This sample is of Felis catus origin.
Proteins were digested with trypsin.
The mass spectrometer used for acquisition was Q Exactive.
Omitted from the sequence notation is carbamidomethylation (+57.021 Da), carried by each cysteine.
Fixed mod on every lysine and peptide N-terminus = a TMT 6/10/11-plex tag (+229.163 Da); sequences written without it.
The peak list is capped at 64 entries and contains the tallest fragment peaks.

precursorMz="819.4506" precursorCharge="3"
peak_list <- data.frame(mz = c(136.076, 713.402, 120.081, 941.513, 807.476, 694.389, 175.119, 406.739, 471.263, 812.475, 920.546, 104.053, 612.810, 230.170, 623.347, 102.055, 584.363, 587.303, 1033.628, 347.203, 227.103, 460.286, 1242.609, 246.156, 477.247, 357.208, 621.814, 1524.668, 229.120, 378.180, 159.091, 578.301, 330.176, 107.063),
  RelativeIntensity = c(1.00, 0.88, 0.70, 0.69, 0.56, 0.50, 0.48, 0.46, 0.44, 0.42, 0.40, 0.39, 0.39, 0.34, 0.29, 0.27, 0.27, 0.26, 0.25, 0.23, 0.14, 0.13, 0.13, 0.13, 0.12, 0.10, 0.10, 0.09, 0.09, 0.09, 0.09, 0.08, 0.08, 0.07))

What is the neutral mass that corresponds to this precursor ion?
2455.330 Da, obtained as 3 × (m/z − 1.00728).

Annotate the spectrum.
175.119 [y1 +R], 246.156 [y2 +A], 347.203 [y3 +T], 460.286 [y4 +L], 623.347 [y5 +Y], 694.389 [y6 +A], 807.476 [y7 +L], 920.546 [y8 +L], 1033.628 [y9 +L], 584.363 [b4], 713.402 [b5 +E], 812.475 [b6 +V], 941.513 [b7 +E], 330.176 [y3-NH3], 1242.609 [b10-H2O], 229.120 [int VE], 102.055 [immonium E], 104.053 [immonium M], 136.076 [immonium Y], 230.170 [tag ion]

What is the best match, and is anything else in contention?
1. APSVEVEMTSYLLLAYLTAR, high

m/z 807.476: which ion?
What appears at m/z 807.476 is y7, namely the last 7 residues (LAYLTAR), charge 1+.

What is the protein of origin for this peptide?
Pregnancy zone protein-like (PZP, A0ABI7YCX2), residues 1209 to 1228.